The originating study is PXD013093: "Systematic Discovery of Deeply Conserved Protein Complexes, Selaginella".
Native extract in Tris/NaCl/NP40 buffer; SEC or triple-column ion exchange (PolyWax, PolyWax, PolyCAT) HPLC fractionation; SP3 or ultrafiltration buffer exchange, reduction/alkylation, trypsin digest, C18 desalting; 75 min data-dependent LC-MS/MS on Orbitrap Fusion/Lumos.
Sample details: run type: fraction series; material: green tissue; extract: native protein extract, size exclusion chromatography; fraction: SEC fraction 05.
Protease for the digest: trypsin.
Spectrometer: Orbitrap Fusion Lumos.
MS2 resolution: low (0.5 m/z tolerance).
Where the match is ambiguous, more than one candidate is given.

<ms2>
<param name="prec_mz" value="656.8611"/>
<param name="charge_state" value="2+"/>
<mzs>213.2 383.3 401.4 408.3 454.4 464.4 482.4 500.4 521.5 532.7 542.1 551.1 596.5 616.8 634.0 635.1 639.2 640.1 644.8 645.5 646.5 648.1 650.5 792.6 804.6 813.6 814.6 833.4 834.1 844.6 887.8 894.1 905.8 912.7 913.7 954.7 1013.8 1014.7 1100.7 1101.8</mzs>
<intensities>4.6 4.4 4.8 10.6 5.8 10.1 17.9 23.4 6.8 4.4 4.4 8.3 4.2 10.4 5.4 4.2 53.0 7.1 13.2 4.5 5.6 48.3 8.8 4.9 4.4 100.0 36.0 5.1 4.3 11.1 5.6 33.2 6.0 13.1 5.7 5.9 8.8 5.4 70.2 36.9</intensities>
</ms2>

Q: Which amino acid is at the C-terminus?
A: Lysine, written K.

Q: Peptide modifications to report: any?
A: Modifications to report: none.

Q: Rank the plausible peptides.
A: LVSTVYEINFK
ID confidence: 99%

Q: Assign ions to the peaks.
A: 408.3 y3+; 521.5 y4+; 650.5 y5+; 813.6 y6+; 912.7 y7+; 1013.8 y8+; 1100.7 y9+; 551.1 y9++; 213.2 b2+; 401.4 b4+; 500.4 b5+; 792.6 b7+; 905.8 b8+; 383.3 b4-H2O+; 482.4 b5-H2O+; 645.5 b6-H2O+; 646.5 b6-NH3+; 887.8 b8-H2O+; 648.1 prec-H2O++; 814.6 y6+ iso1; 913.7 y7+ iso1; 1014.7 y8+ iso1; 1101.8 y9+ iso1

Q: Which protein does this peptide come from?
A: Transmembrane 9 superfamily member (SELMODRAFT_173941, D8RSU8), residues 88 to 98; it is shared, with other genes numbering 1.